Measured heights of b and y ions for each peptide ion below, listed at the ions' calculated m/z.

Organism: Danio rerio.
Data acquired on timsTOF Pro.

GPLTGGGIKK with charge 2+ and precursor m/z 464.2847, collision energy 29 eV
268.166 264 b3+
275.208 299 y2+
369.213 69 b4+
388.292 293 y3+
445.313 207 y4+
483.256 63 b6+
502.335 258 y5+
540.278 57 b7+
559.356 706 y6+
660.404 976 y7+
773.488 999 y8+
781.457 115 b9+

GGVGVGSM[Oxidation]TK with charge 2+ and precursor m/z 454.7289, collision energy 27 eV
248.160 439 y2+
271.140 141 b4+
370.208 58 b5+
395.196 297 y3+
482.228 107 y4+
514.262 49 b7+
539.249 887 y5+
638.318 54 y6+
695.339 999 y7+
794.408 44 y8+

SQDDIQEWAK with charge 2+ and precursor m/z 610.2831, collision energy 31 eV
216.098 421 b2+
218.150 91 y2+
331.125 335 b3+
404.229 851 y3+
446.152 392 b4+
533.272 750 y4+
559.236 425 b5+
661.330 985 y5+
687.294 53 b6+
774.414 315 y6+
816.337 177 b7+
889.441 253 y7+
1002.416 182 b8+
1004.468 999 y8+
1073.453 110 b9+

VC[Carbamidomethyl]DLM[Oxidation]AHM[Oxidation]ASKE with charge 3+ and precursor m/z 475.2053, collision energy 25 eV
260.106 569 b2+
276.155 708 y2+
359.663 513 y6++
363.187 389 y3+
375.133 569 b3+
395.182 708 y7++
434.225 930 y4+
468.699 819 y8++
488.217 264 b4+
525.241 999 y9++
581.260 347 y5+
582.755 305 y10++
662.770 902 y11++
718.319 291 y6+
789.356 916 y7+
936.391 389 y8+
1061.421 500 b9+
1164.502 125 y10+

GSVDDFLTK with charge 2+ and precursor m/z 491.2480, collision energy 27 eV
244.129 243 b3+
248.160 56 y2+
361.245 289 y3+
474.183 112 b5+
508.313 299 y4+
623.340 467 y5+
734.336 142 b7+
738.367 999 y6+
837.435 563 y7+
924.467 56 y8+